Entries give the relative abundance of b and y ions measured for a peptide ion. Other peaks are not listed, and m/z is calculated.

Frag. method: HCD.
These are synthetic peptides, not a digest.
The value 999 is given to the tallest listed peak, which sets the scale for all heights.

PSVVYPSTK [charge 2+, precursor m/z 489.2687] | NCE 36
BEGIN PEAKS
147.113:90 [y1]
185.092:330 [b2]
248.160:160 [y2]
284.160:150 [b3]
335.193:110 [y3]
383.229:70 [b4]
432.245:999 [y4]
546.292:40 [b5]
595.309:340 [y5]
694.377:160 [y6]
793.445:110 [y7]
880.477:220 [y8]
END PEAKS

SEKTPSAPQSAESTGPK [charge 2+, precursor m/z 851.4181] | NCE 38
BEGIN PEAKS
147.113:20 [y1]
217.082:120 [b2]
244.166:100 [y2]
301.187:150 [y3]
345.177:180 [b3]
446.225:679 [b4]
489.267:300 [y5]
501.249:120 [y10^2+]
536.767:30 [y11^2+]
618.309:170 [y6]
628.810:80 [y13^2+]
679.333:10 [y14^2+]
689.346:140 [y7]
701.328:40 [b14^2+]
743.381:10 [y15^2+]
776.378:230 [y8]
904.437:60 [y9]
1001.490:999 [y10]
1072.527:180 [y11]
1159.559:150 [y12]
1256.612:909 [y13]
1357.659:110 [y14]
END PEAKS

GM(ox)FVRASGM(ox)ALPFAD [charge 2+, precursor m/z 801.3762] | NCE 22
BEGIN PEAKS
352.150:20 [y3]
449.203:999 [y4]
485.218:20 [b9^2+]
520.736:100 [b10^2+]
562.287:40 [y5]
577.278:120 [b11^2+]
625.805:70 [b12^2+]
699.339:90 [b13^2+]
734.857:130 [b14^2+]
765.371:10 [b7]
969.428:20 [b9]
1040.465:50 [b10]
1153.549:739 [b11]
END PEAKS

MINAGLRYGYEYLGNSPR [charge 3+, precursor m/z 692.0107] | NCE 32
BEGIN PEAKS
175.119:50 [y1]
245.132:140 [b2]
272.172:40 [y2]
359.175:70 [b3]
473.247:50 [y4]
530.268:280 [y5]
643.352:120 [y6]
737.857:40 [y12^2+]
794.399:50 [y13^2+]
806.416:110 [y7]
822.910:230 [y14^2+]
858.414:220 [b15^2+]
915.450:999 [y16^2+]
935.458:30 [y8]
971.992:130 [y17^2+]
976.503:20 [b9]
1139.567:20 [b10]
1155.543:40 [y10]
1268.609:50 [b11]
END PEAKS

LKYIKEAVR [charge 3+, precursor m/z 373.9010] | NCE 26
BEGIN PEAKS
175.119:100 [y1]
242.186:110 [b2]
274.187:50 [y2]
301.685:130 [y5^2+]
323.718:20 [b5^2+]
345.224:220 [y3]
358.227:90 [y6^2+]
388.239:40 [b6^2+]
405.250:110 [b3]
439.758:999 [y7^2+]
474.267:440 [y4]
503.806:939 [y8^2+]
518.334:30 [b4]
602.362:380 [y5]
646.429:10 [b5]
715.446:110 [y6]
878.509:60 [y7]
END PEAKS

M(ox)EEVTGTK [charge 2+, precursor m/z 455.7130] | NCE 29
BEGIN PEAKS
147.113:420 [y1]
277.085:330 [b2]
305.182:400 [y3]
406.128:220 [b3]
406.230:799 [y4]
505.298:629 [y5]
634.341:999 [y6]
763.383:509 [y7]
END PEAKS